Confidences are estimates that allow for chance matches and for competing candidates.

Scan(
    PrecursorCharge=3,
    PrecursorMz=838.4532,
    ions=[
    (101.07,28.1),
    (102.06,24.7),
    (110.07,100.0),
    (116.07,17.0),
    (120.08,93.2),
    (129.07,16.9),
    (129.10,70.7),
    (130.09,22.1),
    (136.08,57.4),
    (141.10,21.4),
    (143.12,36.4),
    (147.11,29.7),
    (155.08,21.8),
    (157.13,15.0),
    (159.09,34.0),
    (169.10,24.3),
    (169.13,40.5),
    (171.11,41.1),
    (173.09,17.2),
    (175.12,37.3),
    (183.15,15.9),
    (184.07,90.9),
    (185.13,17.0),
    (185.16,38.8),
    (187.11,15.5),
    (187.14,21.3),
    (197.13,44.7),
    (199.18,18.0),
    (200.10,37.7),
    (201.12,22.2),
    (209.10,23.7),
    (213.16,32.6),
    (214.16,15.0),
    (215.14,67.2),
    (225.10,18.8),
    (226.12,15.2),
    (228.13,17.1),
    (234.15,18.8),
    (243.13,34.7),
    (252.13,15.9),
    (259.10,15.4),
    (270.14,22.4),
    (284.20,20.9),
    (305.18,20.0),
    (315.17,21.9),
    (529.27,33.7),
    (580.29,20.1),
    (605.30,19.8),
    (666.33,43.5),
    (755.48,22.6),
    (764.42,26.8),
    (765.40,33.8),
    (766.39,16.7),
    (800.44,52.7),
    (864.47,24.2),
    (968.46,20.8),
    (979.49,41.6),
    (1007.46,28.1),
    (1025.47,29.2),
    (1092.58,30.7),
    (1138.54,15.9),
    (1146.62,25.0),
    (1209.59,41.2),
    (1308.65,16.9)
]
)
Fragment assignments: {"102.06": "a1", "110.07": "imm H", "129.10": "y1-H2O", "130.09": "y1-NH3", "147.11": "y1", "215.14": "a2", "234.15": "y2", "243.13": "b2", "284.20": "int. IAV", "305.18": "y3", "529.27": "y5", "605.30": "b12²⁺", "666.33": "y6", "765.40": "y7", "766.39": "b7", "864.47": "y8", "968.46": "b9", "979.49": "y9", "1007.46": "b10-H2O", "1025.47": "b10", "1092.58": "y10", "1138.54": "b11", "1209.59": "b12", "1308.65": "b13"}
First choice: ELVDTAHAMGIAVLLDVVHSHASK
Confidence in the match: 90%
Theoretical neutral mass: 2512.3108 Da | Explained intensity: 41% | Backbone bonds with an ion: 16 of 23 | From protein: 1,4-alpha-glucan-branching enzyme (NCU05429, V5IQZ6) | Residues: 273-296 | Organism: Neurospora crassa | Neutral mass: 2512.338 Da | Residues whose order the peaks leave open: E1-L2, V3-H7, A8-M9, S20-H21

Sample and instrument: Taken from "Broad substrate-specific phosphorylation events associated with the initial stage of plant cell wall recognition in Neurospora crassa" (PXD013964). Sampled organism(s): Neurospora crassa. Conditions of this sample: strain: FGSC 2489; genotype: wild type; medium: Vogel's salts, pre-grown on 2% sucrose; treatment: D-galacturonic acid + L-rhamnose; dose: 1 mM each; time: 2 minute. Enzyme: trypsin. Tandem mass spectra were obtained on Q Exactive.